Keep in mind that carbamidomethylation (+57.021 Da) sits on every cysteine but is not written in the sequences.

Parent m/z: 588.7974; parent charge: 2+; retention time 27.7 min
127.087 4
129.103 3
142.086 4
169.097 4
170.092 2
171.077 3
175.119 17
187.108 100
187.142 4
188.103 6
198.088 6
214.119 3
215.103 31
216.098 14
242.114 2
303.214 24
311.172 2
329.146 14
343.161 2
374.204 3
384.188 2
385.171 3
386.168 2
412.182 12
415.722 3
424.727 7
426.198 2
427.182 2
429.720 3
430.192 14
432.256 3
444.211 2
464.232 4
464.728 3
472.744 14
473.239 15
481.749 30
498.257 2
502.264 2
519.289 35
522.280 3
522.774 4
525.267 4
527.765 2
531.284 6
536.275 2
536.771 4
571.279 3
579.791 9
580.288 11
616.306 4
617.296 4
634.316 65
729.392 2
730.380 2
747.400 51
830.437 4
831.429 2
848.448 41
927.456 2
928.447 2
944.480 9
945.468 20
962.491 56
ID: DVNTLDSEKR
How sure: 99%
Molecular formula: C47H81N15O20; Calculated monoisotopic mass: 1175.5782 Da; Mass error: +1.7 ppm; Intensity explained: 90%; Cleavages seen: 9 of 9; Protein's organism: Homo sapiens; Measured neutral mass: 1175.580 Da; Order not shown by the fragments: none
Marked peaks:
- y1, 175.119
- a2, 187.108
- internal NT-CO, 188.103
- internal NT-H2O, 198.088
- internal VN, 214.119
- b2, 215.103
- internal NT, 216.098
- y2, 303.214
- b3, 329.146
- y6^2+, 374.204
- b4-H2O, 412.182
- y7-H2O^2+, 415.722
- y7^2+, 424.727
- b4, 430.192
- y3, 432.256
- internal NTLD, 444.211
- y8-H2O^2+, 472.744
- y8-NH3^2+, 473.239
- y8^2+, 481.749
- y4-NH3, 502.264
- y4, 519.289
- y9-H2O^2+, 522.280
- y9-NH3^2+, 522.774
- b5-H2O, 525.267
- y9^2+, 531.284
- p-H2O^2+, 579.791
- p-NH3^2+, 580.288
- y5-H2O, 616.306
- y5, 634.316
- y6-H2O, 729.392
- y6-NH3, 730.380
- y6, 747.400
- y7-H2O, 830.437
- y7-NH3, 831.429
- y7, 848.448
- y8-H2O, 944.480
- y8-NH3, 945.468
- y8, 962.491

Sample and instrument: Biological source: Homo sapiens. Fragmentation = HCD.